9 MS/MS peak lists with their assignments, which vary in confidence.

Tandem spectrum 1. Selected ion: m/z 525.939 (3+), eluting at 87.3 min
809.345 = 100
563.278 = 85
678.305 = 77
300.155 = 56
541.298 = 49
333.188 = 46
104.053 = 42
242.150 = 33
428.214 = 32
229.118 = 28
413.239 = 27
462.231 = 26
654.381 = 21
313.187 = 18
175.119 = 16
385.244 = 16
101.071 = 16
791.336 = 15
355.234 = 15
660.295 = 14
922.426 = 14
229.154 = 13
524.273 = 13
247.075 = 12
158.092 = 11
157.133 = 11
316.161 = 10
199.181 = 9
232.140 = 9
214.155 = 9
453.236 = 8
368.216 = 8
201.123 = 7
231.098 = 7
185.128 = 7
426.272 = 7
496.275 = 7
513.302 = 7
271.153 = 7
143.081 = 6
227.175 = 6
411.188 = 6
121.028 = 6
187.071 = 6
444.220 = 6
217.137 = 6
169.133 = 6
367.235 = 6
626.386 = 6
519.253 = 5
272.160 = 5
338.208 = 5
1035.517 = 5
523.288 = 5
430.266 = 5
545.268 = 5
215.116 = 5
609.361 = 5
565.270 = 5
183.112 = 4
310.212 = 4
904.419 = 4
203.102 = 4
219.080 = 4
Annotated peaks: y1 +R at 175.12 | y2 +G at 232.14 | y3 +T at 333.19 | y4 +E at 462.23 | y5 +T at 563.28 | y6 +D at 678.31 | y7 +M at 809.35 | y8 +I at 922.43 | y9 +L at 1035.52 | b2 +ID at 229.12 | b3 +A at 300.16 | b4 +I at 413.24 | b5 +Q at 541.30 | b6 +L at 654.38 | y1-17 at 158.09 | y2-17 at 215.12 | y3-17 at 316.16 | y4-18 at 444.22 | y5-18 at 545.27 | y6-18 at 660.30 | y7-18 at 791.34 | y8-18 at 904.42 | b5-18 at 523.29 | b5-17 at 524.27 | a2 at 201.12 | a3 at 272.16 | a4 at 385.24 | a5 at 513.30 | a6 at 626.39 | internal AI-28 at 157.13 | internal AI at 185.13 | internal DA at 187.07 | internal LI-28 at 199.18 | internal TE-28 at 203.10 | internal IQ-28 at 214.16 | internal MD-28 at 219.08 | internal LI at 227.18 | internal TE at 231.10 | internal IQ at 242.15 | internal MD at 247.08 | internal AIQ at 313.19 | internal IQL at 355.23 | internal AIQL at 426.27 | internal DAIQ at 428.21 | Q immonium at 101.07 | M immonium at 104.05
First choice: IDAIQLIMDTETGR
Posterior probability: 99%
Modified residues: none; Neutral mass: 1574.795 Da

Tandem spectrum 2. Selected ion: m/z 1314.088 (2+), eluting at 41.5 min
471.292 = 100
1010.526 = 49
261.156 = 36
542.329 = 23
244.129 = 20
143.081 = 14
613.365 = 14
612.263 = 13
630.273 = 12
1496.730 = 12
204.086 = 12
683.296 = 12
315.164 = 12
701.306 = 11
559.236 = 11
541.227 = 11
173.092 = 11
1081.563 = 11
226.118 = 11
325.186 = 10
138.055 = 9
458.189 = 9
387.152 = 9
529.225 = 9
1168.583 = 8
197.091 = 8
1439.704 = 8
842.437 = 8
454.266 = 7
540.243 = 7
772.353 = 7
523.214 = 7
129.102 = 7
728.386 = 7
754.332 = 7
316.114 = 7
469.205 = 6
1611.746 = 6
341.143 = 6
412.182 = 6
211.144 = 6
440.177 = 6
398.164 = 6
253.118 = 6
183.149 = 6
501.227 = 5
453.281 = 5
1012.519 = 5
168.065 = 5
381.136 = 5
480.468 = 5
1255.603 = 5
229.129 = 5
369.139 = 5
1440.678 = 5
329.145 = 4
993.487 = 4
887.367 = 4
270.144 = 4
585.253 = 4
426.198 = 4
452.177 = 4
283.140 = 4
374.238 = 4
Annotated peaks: y2 +NK at 261.16 | y3 +I at 374.24 | y4 +P at 471.29 | y5 +A at 542.33 | y6 +A at 613.37 | y7 +D at 728.39 | y8 +N at 842.44 | y10 +PA at 1010.53 | y11 +A at 1081.56 | y12 +S at 1168.58 | y15 +PSS at 1439.70 | y16 +G at 1496.73 | y17 +D at 1611.75 | b2 +TA at 173.09 | b3 +A at 244.13 | b4 +A at 315.16 | b6 +ED at 559.24 | b7 +A at 630.27 | b8 +A at 701.31 | b9 +A at 772.35 | b10 +D at 887.37 | y1-18 at 129.10 | y4-18 at 453.28 | y4-17 at 454.27 | y10-17 at 993.49 | b3-18 at 226.12 | b5-18 at 426.20 | b6-18 at 541.23 | b7-18 at 612.26 | b8-18 at 683.30 | b9-18 at 754.33 | internal AA at 143.08 | internal PI-28 at 183.15 | internal PI at 211.14 | internal PAN at 283.14 | internal AED at 316.11 | internal PIN at 325.19 | internal DAAA at 329.15 | internal AAED at 387.15 | internal PAND at 398.16 | internal PANDA at 469.21 | internal PANDAA at 540.24
First choice: TAAAEDAAADEDGPSSSAPANDAAPINK
Posterior probability: 99%
Modified residues: none; Neutral mass: 2626.161 Da

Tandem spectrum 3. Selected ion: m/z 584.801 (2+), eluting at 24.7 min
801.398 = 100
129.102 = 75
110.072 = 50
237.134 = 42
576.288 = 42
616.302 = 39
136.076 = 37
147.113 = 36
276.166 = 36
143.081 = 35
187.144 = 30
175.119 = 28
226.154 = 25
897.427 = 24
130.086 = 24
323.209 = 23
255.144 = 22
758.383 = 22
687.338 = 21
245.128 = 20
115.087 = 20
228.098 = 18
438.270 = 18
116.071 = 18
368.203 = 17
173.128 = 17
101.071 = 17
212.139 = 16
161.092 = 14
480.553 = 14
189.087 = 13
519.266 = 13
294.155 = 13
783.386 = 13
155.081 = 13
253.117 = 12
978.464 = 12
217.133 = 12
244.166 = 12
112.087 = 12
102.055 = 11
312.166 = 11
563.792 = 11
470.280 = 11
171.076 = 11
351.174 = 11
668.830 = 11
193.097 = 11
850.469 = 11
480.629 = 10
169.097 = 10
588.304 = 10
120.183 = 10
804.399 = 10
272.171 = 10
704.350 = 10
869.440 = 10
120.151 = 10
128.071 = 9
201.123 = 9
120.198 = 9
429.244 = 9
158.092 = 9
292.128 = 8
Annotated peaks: y1 +R at 175.12 | y2 +P at 272.17 | y8 at 704.35 | y9 +P at 801.40 | b4 at 368.20 | b9 at 783.39 | b11 +GG at 897.43 | y1-17 at 158.09 | y2-17 at 255.14 | y3-17 at 312.17 | y11-17(2+) at 519.27 | b4-17 at 351.17 | a11 at 869.44 | precursor-17(2+) at 576.29 | R-17 immonium at 112.09
First choice: GGPRPGGFGGGPR
Posterior probability: 90%
Modified residues: none; Neutral mass: 1167.587 Da

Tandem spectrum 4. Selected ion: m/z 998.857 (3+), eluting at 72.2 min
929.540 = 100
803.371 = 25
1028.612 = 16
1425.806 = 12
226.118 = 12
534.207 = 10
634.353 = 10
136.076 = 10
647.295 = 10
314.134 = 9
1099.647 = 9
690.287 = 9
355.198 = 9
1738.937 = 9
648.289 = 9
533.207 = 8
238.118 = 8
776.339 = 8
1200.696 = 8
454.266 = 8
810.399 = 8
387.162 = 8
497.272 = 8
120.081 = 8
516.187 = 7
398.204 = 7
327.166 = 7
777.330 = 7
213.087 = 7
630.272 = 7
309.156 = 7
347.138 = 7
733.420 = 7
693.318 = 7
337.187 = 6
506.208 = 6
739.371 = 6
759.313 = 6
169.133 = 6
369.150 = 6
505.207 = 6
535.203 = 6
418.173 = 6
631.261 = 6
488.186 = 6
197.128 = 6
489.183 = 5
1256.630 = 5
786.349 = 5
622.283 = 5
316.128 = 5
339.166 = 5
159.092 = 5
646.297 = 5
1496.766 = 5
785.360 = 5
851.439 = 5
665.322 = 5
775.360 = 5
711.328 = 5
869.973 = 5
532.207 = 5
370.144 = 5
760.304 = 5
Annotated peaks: y6 at 634.35 | y7 +V at 733.42 | y9 +PV at 929.54 | y10 +V at 1028.61 | y11 +A at 1099.65 | y12 +T at 1200.70 | y14 +PQ at 1425.81 | y17 +PDT at 1738.94 | y17(2+) at 869.97 | b3 +AM[Oxidation]Q at 347.14 | b4 +A at 418.17 | b5 +S at 505.21 | b7 +GQ at 690.29 | b8 +I at 803.37 | b13 at 1256.63 | b5-17 at 488.19 | b8-64 at 739.37 | b8-18 at 785.36 | b8-17 at 786.35 | internal VP-28 at 169.13 | internal VP at 197.13 | internal PD at 213.09 | internal PQ at 226.12 | internal TPQ-18 at 309.16 | internal PDT at 314.13 | internal TPQ at 327.17 | internal PASV at 355.20 | internal PQTA at 398.20 | internal PASVV at 454.27 | internal PQTAV at 497.27
First choice: AM[Oxidation]QASGQIPASVVPDTPQTAVPVVGSTITR
Posterior probability: 90%
Modified residues: oxidation on M2; Neutral mass: 2993.549 Da

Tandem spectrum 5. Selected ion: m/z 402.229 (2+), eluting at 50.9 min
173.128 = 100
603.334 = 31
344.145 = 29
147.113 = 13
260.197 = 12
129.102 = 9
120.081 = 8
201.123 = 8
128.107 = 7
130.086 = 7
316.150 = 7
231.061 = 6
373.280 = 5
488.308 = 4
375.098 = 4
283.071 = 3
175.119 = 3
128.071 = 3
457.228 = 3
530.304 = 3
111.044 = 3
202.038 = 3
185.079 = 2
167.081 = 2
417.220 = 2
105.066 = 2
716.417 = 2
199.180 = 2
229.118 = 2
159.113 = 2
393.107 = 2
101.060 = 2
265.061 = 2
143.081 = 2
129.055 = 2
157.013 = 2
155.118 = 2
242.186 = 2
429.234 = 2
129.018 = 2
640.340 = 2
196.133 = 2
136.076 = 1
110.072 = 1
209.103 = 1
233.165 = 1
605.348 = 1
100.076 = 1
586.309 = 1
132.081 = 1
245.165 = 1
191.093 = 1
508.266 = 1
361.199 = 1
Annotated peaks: y1 +K at 147.11 | y2 +I at 260.20 | y3 +I at 373.28 | y4 +D at 488.31 | y5 +D at 603.33 | y6 +L at 716.42 | b2 +SL at 201.12 | b3 +D at 316.15 | y1-18 at 129.10 | y1-17 at 130.09 | y2-18 at 242.19 | y5-17 at 586.31 | a2 at 173.13 | internal LD at 229.12 | internal DD at 231.06 | internal LDD at 344.15 | internal LDDI at 457.23
First choice: SLDDIIK
Posterior probability: 65%
Other candidates: SIDDLIK 30%
Neutral mass: 802.443 Da

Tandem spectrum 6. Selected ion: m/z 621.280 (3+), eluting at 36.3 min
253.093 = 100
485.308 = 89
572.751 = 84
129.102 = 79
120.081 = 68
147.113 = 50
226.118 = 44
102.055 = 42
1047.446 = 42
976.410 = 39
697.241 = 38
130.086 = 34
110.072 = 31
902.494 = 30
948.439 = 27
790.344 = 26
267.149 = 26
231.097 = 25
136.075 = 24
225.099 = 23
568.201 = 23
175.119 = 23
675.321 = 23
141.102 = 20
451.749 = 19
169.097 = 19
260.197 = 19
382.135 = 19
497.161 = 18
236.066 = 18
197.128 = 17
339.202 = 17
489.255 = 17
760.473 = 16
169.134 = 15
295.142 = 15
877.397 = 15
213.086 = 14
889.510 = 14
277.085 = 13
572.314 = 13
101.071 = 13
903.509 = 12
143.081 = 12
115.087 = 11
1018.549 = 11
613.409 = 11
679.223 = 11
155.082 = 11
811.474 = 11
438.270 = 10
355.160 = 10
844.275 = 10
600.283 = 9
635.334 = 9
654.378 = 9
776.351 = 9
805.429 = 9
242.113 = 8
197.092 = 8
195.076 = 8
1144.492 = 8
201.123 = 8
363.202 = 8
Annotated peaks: y1 +K at 147.11 | y2 +I at 260.20 | y4 +PQ at 485.31 | y5 +K at 613.41 | y6 +F at 760.47 | y7 +E at 889.51 | y8 +E at 1018.55 | b2 +DH at 253.09 | b3 +E at 382.14 | b4 +D at 497.16 | b5 +A at 568.20 | b6 +E at 697.24 | b7 +M[Oxidation] at 844.28 | y1-18 at 129.10 | y1-17 at 130.09 | b6-18 at 679.22 | a2 at 225.10 | internal PQI at 339.20 | Q immonium at 101.07 | E immonium at 102.06 | H immonium at 110.07 | F immonium at 120.08
First choice: DHEDAEM[Oxidation]EEFKPQIK
Posterior probability: 99%
Modified residues: oxidation on M7; Neutral mass: 1860.818 Da

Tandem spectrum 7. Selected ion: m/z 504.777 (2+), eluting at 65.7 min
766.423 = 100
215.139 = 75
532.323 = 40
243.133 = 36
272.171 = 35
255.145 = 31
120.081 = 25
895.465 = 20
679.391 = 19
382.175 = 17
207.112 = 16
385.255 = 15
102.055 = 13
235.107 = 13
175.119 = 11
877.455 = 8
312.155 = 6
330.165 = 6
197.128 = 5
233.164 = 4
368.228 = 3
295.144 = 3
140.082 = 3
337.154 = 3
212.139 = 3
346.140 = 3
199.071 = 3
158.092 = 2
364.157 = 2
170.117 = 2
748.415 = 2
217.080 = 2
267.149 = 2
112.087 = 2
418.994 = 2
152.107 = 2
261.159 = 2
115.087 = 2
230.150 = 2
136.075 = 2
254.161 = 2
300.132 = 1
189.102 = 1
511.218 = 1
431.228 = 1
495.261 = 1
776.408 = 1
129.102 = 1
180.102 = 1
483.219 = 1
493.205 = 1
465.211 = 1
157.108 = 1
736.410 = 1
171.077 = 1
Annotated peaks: y1 +R at 175.12 | y2 +P at 272.17 | y3 +I at 385.26 | y4 +F at 532.32 | y5 +F at 679.39 | y6 +S at 766.42 | y7 +E at 895.47 | b2 +LE at 243.13 | b3 +S at 330.17 | y1-18 at 157.11 | y1-17 at 158.09 | y2-18 at 254.16 | y2-17 at 255.15 | y3-17 at 368.23 | y6-18 at 748.42 | y7-18 at 877.46 | b3-18 at 312.16 | a2 at 215.14 | internal ES-18 at 199.07 | internal SF-28 at 207.11 | internal ES at 217.08 | internal FI-28 at 233.16 | internal SF at 235.11 | internal FI at 261.16 | internal FF-28 at 267.15 | internal FF at 295.14 | internal SFF at 382.18 | internal SFFI at 495.26 | internal ESFF at 511.22 | E immonium at 102.06 | R-17 immonium at 112.09 | F immonium at 120.08
First choice: LESFFIPR
Posterior probability: 99%
Modified residues: none; Neutral mass: 1007.539 Da

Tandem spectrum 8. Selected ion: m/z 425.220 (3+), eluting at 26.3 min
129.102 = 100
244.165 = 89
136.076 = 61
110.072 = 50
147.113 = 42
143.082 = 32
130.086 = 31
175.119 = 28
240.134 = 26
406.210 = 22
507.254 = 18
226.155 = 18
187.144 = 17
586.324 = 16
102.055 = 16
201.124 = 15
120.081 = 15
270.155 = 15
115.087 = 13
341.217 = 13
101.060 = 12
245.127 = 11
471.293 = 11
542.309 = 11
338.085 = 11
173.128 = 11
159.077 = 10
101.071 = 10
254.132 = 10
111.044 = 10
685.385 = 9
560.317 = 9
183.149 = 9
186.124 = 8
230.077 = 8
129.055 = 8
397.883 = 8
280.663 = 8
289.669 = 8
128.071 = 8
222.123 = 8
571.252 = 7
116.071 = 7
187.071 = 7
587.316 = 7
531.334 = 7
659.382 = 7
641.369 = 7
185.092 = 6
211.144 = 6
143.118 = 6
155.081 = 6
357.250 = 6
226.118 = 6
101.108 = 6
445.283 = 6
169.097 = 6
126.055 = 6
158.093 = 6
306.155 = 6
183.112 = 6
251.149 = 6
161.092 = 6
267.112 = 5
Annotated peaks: y1 +K at 147.11 | y2 +P at 244.17 | y3 +L at 357.25 | y4 +N at 471.29 | y5 +D at 586.32 | y6 +V at 685.39 | y1-18 at 129.10 | y1-17 at 130.09 | y2-18 at 226.16 | b2-18 at 240.13 | b3-18(2+) at 169.10 | b5-18 at 571.25 | a1 at 102.06 | K immonium at 101.11
First choice: EKPSM[Oxidation]VDNLPK
Posterior probability: 99%
Modified residues: oxidation on M5; Neutral mass: 1272.638 Da

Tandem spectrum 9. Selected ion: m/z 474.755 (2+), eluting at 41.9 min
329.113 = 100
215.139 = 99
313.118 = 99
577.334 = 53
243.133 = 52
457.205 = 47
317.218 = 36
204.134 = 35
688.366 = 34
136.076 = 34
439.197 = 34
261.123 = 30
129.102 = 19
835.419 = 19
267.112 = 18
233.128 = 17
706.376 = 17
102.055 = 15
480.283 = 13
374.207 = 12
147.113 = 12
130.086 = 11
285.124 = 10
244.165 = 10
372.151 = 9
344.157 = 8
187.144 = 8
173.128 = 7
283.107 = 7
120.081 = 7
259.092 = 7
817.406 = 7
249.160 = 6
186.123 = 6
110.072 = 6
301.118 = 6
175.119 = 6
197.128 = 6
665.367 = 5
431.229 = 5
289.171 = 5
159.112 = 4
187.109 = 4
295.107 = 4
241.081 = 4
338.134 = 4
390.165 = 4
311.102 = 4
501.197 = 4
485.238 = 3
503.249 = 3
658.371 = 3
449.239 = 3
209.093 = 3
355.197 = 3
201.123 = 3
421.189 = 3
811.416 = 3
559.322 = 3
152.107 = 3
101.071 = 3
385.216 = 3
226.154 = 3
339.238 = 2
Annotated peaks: y1 +K at 147.11 | y2 +G at 204.13 | y3 +I at 317.22 | y6 +YPE at 706.38 | y7 +E at 835.42 | b2 +LE at 243.13 | b4 +YP at 503.25 | y1-18 at 129.10 | y1-17 at 130.09 | y2-18 at 186.12 | y2-17 at 187.11 | y6-18 at 688.37 | y7-18 at 817.41 | b4-18 at 485.24 | a2 at 215.14 | internal EYP at 390.17 | E immonium at 102.06 | Y immonium at 136.08
First choice: LEYPEIGK
Posterior probability: 99%
Modified residues: none; Neutral mass: 947.495 Da

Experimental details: The origin of the sample is Drosophila melanogaster. Digested with trypsin. Fragmentation by HCD; spectra measured on Q Exactive.